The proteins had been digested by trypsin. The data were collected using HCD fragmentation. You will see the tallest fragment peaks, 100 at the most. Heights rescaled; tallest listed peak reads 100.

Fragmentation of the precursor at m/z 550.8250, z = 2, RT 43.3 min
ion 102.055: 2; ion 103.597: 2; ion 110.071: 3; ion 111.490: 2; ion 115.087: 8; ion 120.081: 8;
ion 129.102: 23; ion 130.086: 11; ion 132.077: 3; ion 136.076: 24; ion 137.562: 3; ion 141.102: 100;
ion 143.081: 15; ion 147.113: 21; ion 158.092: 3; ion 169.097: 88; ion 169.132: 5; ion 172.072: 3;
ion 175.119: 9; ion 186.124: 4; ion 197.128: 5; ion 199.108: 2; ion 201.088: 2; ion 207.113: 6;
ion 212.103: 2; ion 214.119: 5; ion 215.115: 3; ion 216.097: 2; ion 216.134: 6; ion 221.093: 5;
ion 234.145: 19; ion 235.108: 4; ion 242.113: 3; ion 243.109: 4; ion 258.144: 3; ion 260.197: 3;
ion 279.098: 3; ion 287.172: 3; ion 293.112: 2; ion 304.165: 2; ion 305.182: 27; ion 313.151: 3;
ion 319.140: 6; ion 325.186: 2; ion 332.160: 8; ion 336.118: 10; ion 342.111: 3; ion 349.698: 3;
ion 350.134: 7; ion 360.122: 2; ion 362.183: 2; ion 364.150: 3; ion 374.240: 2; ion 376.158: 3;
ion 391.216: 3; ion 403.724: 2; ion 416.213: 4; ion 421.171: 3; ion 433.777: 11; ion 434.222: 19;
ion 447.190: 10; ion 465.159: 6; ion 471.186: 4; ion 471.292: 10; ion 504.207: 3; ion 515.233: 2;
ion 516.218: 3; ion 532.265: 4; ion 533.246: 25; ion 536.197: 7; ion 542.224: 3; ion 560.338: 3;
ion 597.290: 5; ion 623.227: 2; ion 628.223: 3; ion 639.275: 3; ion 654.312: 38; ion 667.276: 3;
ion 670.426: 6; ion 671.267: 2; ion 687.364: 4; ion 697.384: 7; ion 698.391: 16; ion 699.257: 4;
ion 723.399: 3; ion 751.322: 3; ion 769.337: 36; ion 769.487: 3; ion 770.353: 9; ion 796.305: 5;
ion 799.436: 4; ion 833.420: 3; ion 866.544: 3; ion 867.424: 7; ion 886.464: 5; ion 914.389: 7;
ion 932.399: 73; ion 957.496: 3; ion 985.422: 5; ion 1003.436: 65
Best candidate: FSPVINKPAK
Assignment confidence: 0.90
PTMs: none
Error: -3.2 ppm
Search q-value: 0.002
Neutral mass: 1099.635 Da
Assigned peaks:
y1 +K 147.11
y6 670.43
y7 +V 769.49
y8 +P 866.54
y8(2+) 433.78
b2 +FS 235.11
b3 +P 332.16
y1-H2O 129.10
y1-NH3 130.09
a2 207.11
a3 304.17
immonium F 120.08
Probably co-isolated: AAASTPEPNLK [z=2] - b2 143.08, b3 214.12, y2 260.20, y3 374.24, y4 471.29, y6 697.38